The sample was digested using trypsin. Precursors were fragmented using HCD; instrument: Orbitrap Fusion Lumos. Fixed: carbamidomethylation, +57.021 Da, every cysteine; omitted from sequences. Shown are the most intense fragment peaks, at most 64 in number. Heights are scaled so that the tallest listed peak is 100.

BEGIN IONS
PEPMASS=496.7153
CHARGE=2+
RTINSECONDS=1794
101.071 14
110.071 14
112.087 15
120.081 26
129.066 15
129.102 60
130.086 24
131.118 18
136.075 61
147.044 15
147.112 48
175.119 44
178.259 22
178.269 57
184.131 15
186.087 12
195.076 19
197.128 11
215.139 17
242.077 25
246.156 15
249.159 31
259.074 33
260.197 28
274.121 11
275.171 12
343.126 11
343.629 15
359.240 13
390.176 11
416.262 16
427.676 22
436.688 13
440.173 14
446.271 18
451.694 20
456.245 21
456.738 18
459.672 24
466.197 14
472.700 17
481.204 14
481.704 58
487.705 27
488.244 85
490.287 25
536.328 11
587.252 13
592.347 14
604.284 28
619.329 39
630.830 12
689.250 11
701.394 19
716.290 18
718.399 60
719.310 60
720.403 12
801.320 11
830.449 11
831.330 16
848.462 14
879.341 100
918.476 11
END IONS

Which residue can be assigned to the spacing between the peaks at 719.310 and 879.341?
gap=160.031; residue=cysteine (C) with carbamidomethylation; residue mass=160.031

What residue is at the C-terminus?
R (arginine).

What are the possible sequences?
ICDQWDR, 95%

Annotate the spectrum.
175.119 -> y1 | 604.284 -> y4 | 719.310 -> y5 | 879.341 -> y6 | 440.173 -> y6++ | 274.121 -> b2 | 587.252 -> y4-NH3 | 487.705 -> precursor-H2O++ | 101.071 -> imm Q | 112.087 -> imm R-NH3